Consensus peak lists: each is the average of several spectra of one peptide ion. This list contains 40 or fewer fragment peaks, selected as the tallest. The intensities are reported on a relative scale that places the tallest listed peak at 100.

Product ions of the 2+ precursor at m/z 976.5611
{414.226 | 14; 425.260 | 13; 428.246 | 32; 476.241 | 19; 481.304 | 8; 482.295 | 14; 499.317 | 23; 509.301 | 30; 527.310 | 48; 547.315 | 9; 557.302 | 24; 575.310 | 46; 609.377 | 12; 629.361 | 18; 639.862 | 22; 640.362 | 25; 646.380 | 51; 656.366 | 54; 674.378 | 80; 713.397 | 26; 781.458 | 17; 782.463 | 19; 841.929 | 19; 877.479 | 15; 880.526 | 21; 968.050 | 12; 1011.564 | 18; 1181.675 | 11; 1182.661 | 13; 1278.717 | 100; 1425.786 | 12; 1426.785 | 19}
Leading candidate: VVGGTLFPGLMVTAALLHR
Estimated probability: 99%
Modifications: none | Calculated mass: 1951.1077 Da | Explained intensity: 74% | Bonds covered: 10 of 18 | Order not fixed by the main ion series: G3-T5, G9-L10, T13-A14, A15-L16, L17-R19
Peak identities: 414.23 = b5 | 425.26 = y3 | 499.32 = a6 | 509.30 = b6-H2O | 527.31 = b6 | 609.38 = y5 | 639.86 = y12^2 | 640.36 = y12^2+i | 646.38 = a7 | 656.37 = b7-H2O | 674.38 = b7 | 713.40 = y13^2 | 781.46 = y7 | 877.48 = y17^2 | 880.53 = y8 | 1011.56 = y9 | 1181.68 = y11 | 1182.66 = y11+i | 1278.72 = y12 | 1425.79 = y13 | 1426.79 = y13+i

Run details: The sample was prepared from Zea mays. Fragmentation was carried out by CID.